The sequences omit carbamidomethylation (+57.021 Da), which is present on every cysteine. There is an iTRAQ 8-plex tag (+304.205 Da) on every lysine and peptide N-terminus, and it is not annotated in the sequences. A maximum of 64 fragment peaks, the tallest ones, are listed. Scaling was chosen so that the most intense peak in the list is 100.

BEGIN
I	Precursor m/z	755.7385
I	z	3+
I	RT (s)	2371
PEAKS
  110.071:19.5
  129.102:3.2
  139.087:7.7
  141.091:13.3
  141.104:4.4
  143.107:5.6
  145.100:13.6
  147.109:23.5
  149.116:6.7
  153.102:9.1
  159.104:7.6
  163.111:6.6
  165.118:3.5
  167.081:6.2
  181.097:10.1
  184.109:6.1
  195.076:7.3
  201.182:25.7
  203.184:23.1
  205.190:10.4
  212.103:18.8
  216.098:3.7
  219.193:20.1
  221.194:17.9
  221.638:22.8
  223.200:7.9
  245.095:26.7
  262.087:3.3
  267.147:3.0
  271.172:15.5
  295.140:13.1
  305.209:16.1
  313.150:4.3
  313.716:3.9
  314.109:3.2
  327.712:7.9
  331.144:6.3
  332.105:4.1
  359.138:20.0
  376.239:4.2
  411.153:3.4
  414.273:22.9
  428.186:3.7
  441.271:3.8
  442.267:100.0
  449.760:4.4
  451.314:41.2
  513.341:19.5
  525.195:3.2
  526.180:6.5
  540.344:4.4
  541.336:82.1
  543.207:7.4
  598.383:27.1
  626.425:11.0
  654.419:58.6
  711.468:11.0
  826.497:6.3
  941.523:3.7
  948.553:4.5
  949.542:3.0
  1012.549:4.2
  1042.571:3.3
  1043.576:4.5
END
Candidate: HVIPM(ox)NPNTDDLFK 99%
Modified residues: oxidation on M5 | Formula: C87[13C]14H161N25[15N]2O29S | Calculated mass: 2264.2085 Da | Bond coverage: 12 of 13 | Protein match: Plastin-3 (PLS3, A0A452F6N4) | Precursor neutral mass: 2264.194 Da
Peak annotations: 442.267 b1; 541.336 b2; 654.419 b3; 451.314 y1; 598.383 y2; 245.095 internal PM(ox); 414.273 a1; 221.638 b1++; 359.138 internal PM(ox)N; 513.341 a2; 110.071 imm. H; 212.103 internal NP; 305.209 whole tag; 271.172 b2++; 295.140 internal PNT-H2O; 711.468 y3; 626.425 a3; 327.712 b3++; 826.497 y4; 948.553 b6-CH4SO; 449.760 b5++; 313.150 internal PNT; 1012.549 b6; 376.239 b4++; 332.105 internal TDD; 216.098 internal NT; 941.523 y5; 1042.571 y6

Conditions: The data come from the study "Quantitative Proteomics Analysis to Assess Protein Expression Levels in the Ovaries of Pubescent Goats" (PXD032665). Biological source: Capra hircus. Sample conditions: strain: Anhui white goat; material: ovary; itraq mix: prepubertal and pubertal ovaries. Proteolysis: trypsin. Acquisition instrument: Q Exactive HF.